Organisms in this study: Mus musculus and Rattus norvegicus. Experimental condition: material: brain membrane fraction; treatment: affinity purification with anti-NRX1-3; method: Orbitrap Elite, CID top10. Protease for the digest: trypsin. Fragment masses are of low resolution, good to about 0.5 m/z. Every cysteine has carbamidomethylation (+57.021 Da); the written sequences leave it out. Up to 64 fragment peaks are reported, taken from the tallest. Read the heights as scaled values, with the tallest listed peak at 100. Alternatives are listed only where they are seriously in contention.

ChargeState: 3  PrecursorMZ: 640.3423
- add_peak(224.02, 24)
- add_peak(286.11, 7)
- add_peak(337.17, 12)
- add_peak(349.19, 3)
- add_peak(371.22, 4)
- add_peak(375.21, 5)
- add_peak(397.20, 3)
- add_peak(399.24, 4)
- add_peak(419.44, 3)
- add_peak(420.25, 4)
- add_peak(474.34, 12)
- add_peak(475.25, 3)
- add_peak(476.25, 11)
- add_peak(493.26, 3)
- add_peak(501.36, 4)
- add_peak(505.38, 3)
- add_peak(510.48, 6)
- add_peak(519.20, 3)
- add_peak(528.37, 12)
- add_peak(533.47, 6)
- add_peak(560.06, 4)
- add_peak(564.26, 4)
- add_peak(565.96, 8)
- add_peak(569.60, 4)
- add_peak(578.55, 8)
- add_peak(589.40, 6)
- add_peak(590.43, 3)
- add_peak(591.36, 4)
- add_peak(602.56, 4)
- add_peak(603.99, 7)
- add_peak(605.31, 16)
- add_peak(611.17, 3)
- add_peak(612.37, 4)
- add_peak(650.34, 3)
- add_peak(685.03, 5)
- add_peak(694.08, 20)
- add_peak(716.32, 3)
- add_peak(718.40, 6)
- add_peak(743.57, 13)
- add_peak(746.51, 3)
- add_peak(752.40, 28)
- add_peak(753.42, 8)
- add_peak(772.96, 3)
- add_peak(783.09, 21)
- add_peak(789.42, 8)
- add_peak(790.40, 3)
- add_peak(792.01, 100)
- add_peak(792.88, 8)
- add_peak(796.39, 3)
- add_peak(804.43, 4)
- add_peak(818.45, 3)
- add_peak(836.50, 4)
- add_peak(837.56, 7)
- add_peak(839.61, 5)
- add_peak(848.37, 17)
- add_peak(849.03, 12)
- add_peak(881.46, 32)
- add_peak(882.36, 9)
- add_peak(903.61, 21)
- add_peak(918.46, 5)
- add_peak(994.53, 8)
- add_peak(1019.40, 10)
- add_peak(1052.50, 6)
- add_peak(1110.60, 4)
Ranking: unassigned